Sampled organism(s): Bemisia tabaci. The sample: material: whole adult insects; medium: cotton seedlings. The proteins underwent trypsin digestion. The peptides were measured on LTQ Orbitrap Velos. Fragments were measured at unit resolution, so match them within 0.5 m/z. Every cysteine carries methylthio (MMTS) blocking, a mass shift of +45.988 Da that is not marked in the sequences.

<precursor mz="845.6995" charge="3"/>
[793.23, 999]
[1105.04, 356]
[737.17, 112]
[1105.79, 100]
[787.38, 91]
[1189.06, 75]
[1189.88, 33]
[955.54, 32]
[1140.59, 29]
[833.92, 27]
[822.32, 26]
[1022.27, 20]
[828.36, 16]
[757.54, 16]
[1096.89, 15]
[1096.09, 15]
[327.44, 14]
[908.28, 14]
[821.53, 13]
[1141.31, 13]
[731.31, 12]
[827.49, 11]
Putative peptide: ASPAPSDDKSGGDAQENSNDGSSVDK
Certainty: good
Error: +5.0 ppm
Share of listed intensity explained: 86%
Bonds covered: 6 of 25
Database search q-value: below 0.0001
Source protein: LsmAD domain-containing protein (BEMITA_LOCUS7116, A0A9P0CEA7)
Protein positions: 749-774
Precursor neutral mass: 2534.077 Da
Residues the ladder does not order: P5-D7, D8-K9, S10-K26
Fragment matches:
m/z 737.17: y_22^3
m/z 787.38: y_24-18^3 or y_24-17^3
m/z 793.23: y_24^3
m/z 822.32: y_25^3
m/z 833.92: y_17^2
m/z 955.54: y_19^2
m/z 1105.04: y_22^2
m/z 1140.59: y_23^2
m/z 1189.06: y_24^2